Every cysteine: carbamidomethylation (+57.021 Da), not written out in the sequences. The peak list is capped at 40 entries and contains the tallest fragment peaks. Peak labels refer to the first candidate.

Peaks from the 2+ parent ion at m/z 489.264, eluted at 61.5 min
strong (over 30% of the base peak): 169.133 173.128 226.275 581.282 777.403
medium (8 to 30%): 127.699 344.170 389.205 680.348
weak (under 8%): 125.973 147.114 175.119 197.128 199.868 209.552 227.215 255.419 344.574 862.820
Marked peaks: 169.133 is int VP-CO | 173.128 is a2 | 175.119 is y1 | 197.128 is int VP | 344.170 is y2-NH3 | 389.205 is y6^2+ | 581.282 is y4 | 680.348 is y5 | 777.403 is y6
Best candidate: TVPVGYWR
Estimated probability: 0.99
Alternative assignments: nothing close
PTMs: none; Chemical formula: C47H68N12O11; Matched intensity: 61%; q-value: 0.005; Protein: Large ribosomal subunit protein bL9c (CHLRE_12g556050v5, A0A2K3D5T7); Location: 56-63; Stretches of unproven order: T1-V2, G5-W7

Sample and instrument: The study's record names Synechocystis sp. PCC 6803 and Chlamydomonas reinhardtii. Conditions of this sample: extract: co-immunoprecipitation eluate, in-gel trypsin digest. Proteins were subjected to digestion with trypsin. These are HCD spectra.